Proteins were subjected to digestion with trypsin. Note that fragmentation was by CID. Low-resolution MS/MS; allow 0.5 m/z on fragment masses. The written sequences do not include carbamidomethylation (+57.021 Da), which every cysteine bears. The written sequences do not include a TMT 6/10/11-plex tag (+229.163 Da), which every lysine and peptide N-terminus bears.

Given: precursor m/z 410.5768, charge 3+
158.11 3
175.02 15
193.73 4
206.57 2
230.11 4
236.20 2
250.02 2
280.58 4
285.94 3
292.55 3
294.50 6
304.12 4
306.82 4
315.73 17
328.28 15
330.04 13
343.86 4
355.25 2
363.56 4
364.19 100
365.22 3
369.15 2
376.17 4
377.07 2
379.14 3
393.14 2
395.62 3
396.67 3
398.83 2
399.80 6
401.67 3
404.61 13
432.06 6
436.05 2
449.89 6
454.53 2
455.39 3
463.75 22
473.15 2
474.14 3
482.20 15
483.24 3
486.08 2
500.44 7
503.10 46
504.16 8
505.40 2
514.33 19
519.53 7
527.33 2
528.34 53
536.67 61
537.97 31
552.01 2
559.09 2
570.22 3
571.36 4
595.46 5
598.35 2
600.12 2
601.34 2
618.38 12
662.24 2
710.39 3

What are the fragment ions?
y1 = 175.02; y2 = 304.12; b4^2+ = 364.19; precursor-H2O^3+ = 404.61; y3 = 432.06; b6^2+ = 463.75; b2-NH3 = 482.20; b2-NH3 isotope = 483.24; y4 = 503.10; y4 isotope = 504.16; b7^2+ = 528.34; y5 = 618.38

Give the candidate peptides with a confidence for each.
RLLDAQER
Probability correct: 99%

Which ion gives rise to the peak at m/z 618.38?
Assignment for m/z 618.38: y5, i.e. the last 5 residues (DAQER), charge 1+.

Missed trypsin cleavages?
1 (after R1).